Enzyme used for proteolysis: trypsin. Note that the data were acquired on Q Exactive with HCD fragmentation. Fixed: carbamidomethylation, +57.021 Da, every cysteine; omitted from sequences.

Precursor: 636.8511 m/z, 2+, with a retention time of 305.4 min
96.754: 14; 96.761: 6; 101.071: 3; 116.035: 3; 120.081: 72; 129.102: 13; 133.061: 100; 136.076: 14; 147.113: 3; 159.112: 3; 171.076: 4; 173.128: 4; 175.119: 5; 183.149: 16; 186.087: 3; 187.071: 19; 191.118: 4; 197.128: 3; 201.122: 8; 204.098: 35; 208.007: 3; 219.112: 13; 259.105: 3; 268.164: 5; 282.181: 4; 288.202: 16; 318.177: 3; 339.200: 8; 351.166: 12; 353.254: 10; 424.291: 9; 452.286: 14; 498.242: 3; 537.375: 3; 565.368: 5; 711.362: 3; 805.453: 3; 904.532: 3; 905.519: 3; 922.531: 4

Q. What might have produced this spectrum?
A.
  LGPIAIGNSVFAN, 0.99

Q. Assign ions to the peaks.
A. 116.035 y1-NH3, 120.081 immonium F, 133.061 y1, 186.087 y2-H2O, 187.071 y2-NH3, 191.118 internal FA-CO, 204.098 y2, 219.112 internal FA, 259.105 internal GNS, 268.164 b3, 282.181 internal PIA, 339.200 internal GPIA, 351.166 y3, 424.291 a5, 452.286 b5, 537.375 a6, 565.368 b6, 805.453 b9-H2O, 904.532 b10-H2O, 905.519 b10-NH3, 922.531 b10

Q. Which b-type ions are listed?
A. b3, b5, b6 and b10.

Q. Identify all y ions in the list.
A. y1, y2 and y3.